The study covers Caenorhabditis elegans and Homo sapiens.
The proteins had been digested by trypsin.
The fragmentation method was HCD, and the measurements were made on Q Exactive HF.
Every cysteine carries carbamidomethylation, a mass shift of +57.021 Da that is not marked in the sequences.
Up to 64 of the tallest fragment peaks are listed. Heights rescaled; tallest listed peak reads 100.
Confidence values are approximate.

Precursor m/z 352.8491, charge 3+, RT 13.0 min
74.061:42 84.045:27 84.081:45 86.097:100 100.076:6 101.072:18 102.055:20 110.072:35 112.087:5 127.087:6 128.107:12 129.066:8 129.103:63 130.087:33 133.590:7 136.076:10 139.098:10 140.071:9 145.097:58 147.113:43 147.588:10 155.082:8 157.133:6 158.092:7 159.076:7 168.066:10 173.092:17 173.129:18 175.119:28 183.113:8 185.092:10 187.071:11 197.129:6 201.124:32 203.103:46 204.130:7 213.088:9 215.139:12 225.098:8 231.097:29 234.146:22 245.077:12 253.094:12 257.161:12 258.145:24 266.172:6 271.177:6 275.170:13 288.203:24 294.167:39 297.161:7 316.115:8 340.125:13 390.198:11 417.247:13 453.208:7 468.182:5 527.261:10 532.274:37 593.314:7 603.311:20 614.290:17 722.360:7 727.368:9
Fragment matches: 74.061 -> y1^2, 84.045 -> Imm-E-H2O, 84.081 -> Imm-K-NH3, 86.097 -> Imm-L/I, 101.072 -> Imm-Q, 102.055 -> Imm-E, 110.072 -> Imm-H, 129.103 -> y1-H2O, 130.087 -> y1-NH3, 147.113 -> y1, 173.129 -> a2, 183.113 -> b2-H2O, 201.124 -> b2, 257.161 -> y2-H2O, 258.145 -> y2-NH3, 275.170 -> y2, 340.125 -> int SHD, 390.198 -> y3, 453.208 -> int LSHD, 468.182 -> int SHDQ, 527.261 -> y4, 614.290 -> y5, 727.368 -> y6
Best match: VTELSHDQK [99%]
Mods: none | Monoisotopic mass: 1055.5247 Da | Precursor error: +0.7 ppm | Share of listed intensity explained: 51% | Cleavages seen: 7 of 8 | From protein: 2-oxoglutarate dehydrogenase, mitochondrial (ogdh-1, O61199) | Species: Caenorhabditis elegans | Precursor neutral mass: 1055.525 Da | Residues whose order the peaks leave open: V1-T2